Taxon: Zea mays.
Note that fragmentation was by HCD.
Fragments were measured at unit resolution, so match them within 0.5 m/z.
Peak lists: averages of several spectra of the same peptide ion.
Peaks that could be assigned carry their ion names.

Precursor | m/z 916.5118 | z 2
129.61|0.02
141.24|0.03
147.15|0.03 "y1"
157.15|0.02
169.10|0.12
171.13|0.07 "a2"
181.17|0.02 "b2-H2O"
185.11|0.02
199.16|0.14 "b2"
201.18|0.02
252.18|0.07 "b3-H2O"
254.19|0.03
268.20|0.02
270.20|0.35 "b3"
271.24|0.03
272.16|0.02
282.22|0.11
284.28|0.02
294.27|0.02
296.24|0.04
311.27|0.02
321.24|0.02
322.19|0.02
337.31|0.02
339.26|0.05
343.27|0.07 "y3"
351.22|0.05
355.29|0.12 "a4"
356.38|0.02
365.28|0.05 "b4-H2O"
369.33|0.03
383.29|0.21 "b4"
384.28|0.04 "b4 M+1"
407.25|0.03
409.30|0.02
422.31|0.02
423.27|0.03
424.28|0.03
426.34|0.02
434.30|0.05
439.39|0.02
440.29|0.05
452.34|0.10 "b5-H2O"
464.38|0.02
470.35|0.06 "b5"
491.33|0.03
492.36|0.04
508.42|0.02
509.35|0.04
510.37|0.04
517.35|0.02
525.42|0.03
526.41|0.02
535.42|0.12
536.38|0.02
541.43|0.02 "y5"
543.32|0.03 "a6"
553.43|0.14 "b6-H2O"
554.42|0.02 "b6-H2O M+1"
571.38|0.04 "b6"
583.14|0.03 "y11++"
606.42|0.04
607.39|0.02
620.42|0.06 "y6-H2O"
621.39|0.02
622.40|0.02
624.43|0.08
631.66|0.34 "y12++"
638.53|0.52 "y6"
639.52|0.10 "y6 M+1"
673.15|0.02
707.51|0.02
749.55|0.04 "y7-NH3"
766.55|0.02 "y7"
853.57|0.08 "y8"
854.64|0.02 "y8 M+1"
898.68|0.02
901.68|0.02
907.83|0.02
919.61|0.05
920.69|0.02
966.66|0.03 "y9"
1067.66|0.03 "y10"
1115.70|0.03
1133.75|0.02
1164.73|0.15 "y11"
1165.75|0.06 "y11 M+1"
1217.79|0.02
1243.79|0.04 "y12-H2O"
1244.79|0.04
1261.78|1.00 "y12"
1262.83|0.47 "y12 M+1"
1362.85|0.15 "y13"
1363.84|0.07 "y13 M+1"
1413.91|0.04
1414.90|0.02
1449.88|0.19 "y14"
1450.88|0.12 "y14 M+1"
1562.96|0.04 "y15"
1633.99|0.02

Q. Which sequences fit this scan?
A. TPALSTPPTLSQPPTPVK, confident, 98%

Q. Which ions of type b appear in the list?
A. b2, b3, b4, b5 and b6.

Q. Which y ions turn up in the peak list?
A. y1, y3, y5, y6, y7, y8, y9, y10, y11, y12, y13, y14 and y15.

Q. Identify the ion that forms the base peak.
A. Ion: y12. m/z: 1261.78. Corresponds to the last 12 residues (PPTLSQPPTPVK), charge 1+.